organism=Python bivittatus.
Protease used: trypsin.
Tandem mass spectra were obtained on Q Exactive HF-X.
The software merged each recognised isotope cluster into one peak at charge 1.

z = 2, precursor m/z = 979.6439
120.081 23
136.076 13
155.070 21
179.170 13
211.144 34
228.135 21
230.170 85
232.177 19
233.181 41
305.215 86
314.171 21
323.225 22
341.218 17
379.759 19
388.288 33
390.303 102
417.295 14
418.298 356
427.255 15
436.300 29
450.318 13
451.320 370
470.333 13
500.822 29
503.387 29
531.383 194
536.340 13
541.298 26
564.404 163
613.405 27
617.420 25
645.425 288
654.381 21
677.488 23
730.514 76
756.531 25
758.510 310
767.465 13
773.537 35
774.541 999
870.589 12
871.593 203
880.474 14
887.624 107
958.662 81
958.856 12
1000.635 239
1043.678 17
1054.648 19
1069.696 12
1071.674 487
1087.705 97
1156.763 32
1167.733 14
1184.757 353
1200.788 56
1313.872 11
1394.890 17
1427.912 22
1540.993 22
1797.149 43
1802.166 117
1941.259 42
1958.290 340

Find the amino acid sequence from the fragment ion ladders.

The precursor at m/z 979.6439 with charge 2+ has a neutral mass of 1957.273 Da.

y series, read from the C-terminus, beginning at water plus a proton (19.018):
y1 451.320: +432.302 = K(+304.21)
y2 564.404: +113.084 = L/I
y3 677.488: +113.084 = L/I
y4 774.541: +97.053 = P
y5 887.624: +113.083 = L/I
y6 958.662: +71.038 = A
y7 1087.705: +129.043 = E
y8 1200.788: +113.083 = L/I
y9 1313.872: +113.084 = L/I
y10 1427.912: +114.040 = N
y11 1540.993: +113.081 = L/I
Interval from the last y ion to the full peptide (MH+): 417.29 = L/I with the terminal +304.21

The b ladder begins at 1.007 (a proton) and is read from the N-terminus:
b1 418.298: +417.291 = L/I with the terminal +304.21
b2 531.383: +113.085 = L/I
b3 645.425: +114.042 = N
b4 758.510: +113.085 = L/I
b5 871.593: +113.083 = L/I
b6 1000.635: +129.042 = E
b7 1071.674: +71.039 = A
b8 1184.757: +113.083 = L/I
b10 1394.890: +210.133 = tentatively L/I + P, order unknown
Spacing between the final b ion and MH+ minus water: 545.38 = tentatively K(+304.21) + L/I, order unknown

The matched peptide reads [TMTpro]-LINIIEAIPLIK[TMTpro] and has a calculated mass of 1957.284 Da. The ladders do not distinguish L from I.

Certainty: probable, 90%
Fragment assignments: internal-IP = 211.144; internal-IN = 228.135; intact tag = 305.215; internal-IEA = 314.171; internal-INI = 341.218; a1 = 390.303; b1 = 418.298; internal-IIEA = 427.255; y1 = 451.320; a2 = 503.387; b2 = 531.383; y2 = 564.404; b3 = 645.425; y3 = 677.488; a4 = 730.514; y4-H2O = 756.531; b4 = 758.510; y4 = 774.541; b5 = 871.593; y5 = 887.624; y6 = 958.662; b6 = 1000.635; a7 = 1043.678; b7-NH3 = 1054.648; y7-H2O = 1069.696; b7 = 1071.674; y7 = 1087.705; a8 = 1156.763; b8-NH3 = 1167.733; b8 = 1184.757; y8 = 1200.788; y9 = 1313.872; b10 = 1394.890; y10 = 1427.912; y11 = 1540.993; precursor = 1958.290